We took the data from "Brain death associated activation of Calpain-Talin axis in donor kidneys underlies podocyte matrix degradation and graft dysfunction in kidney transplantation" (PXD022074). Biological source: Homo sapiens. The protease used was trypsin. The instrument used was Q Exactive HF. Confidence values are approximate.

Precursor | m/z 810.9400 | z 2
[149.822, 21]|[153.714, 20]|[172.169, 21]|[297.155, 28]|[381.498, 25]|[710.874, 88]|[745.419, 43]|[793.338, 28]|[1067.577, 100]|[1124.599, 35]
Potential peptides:
  LSPAQGPPQPQSSAKK (confidence 90%)
Formula: C70H117N21O23; Monoisotopic mass: 1619.8631 Da; Precursor error: +1.4 ppm; Explained intensity: 72%; Cleavages seen: 4 of 15; Taxon: Homo sapiens; Order taken from the database: L1-S2, P3-Q5, P7-Q9, P10-K16
Labelled peaks:
[149.822, 21] "?"|[153.714, 20] "?"|[172.169, 21] "?"|[297.155, 28] "internal-PAQ"|[381.498, 25] "?"|[710.874, 88] "y14++"|[745.419, 43] "y7+"|[793.338, 28] "?"|[1067.577, 100] "y10+"|[1124.599, 35] "y11+"